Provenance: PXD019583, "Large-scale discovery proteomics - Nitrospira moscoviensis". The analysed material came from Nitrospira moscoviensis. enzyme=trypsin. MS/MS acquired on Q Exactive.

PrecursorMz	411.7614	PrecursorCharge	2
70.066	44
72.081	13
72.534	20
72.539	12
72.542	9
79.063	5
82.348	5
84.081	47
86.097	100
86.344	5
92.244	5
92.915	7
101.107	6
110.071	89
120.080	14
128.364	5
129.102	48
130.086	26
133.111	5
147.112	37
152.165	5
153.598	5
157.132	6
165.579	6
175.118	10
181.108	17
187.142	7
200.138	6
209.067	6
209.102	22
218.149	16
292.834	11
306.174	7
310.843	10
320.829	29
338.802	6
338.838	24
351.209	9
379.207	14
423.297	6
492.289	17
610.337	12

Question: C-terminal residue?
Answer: Lysine, i.e. K.

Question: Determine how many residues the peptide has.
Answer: Residues: 8.

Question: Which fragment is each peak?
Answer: 147.112 y1, 218.149 y2, 209.102 b2, 379.207 b4, 492.289 b5, 129.102 y1-H2O, 130.086 y1-NH3, 200.138 y2-H2O, 181.108 a2, 351.209 a4, 84.081 imm. K-NH3, 86.097 imm. L/I, 101.107 imm. K, 110.071 imm. H

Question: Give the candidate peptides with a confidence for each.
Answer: HAGILLAK (prob. 99%)

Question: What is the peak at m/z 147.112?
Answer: Ion: y1. m/z: 147.112. Corresponds to the last residue (K), charge 1+.